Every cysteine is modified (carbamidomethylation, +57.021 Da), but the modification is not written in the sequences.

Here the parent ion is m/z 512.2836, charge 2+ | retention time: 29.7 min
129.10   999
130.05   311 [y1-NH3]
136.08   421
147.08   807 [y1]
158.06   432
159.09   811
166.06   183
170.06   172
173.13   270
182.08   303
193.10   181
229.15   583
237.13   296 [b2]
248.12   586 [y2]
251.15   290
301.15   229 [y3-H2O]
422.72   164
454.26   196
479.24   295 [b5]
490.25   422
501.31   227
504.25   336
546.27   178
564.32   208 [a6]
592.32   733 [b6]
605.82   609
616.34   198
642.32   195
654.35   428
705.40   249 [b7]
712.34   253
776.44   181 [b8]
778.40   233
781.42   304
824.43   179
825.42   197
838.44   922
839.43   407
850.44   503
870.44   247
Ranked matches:
1) VHAGNIIATQ (0.99)
PTMs: none | Calculated mass: 1022.5509 Da | Error: +1.7 ppm | Explained intensity: 26% | Bonds covered: 6 of 9 | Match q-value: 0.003 | Protein: Large ribosomal subunit protein bL27m (MRPL27, Q9P0M9) | Location: 61-70 | Taxon: Homo sapiens

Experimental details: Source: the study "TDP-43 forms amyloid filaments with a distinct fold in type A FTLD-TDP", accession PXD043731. The sample was obtained from Homo sapiens. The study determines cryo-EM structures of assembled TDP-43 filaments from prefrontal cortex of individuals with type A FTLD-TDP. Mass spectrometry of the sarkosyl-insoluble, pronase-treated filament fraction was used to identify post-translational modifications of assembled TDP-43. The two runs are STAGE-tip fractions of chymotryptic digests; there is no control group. Peptides were produced with chymotrypsin as the protease. Setup: Orbitrap Eclipse, HCD.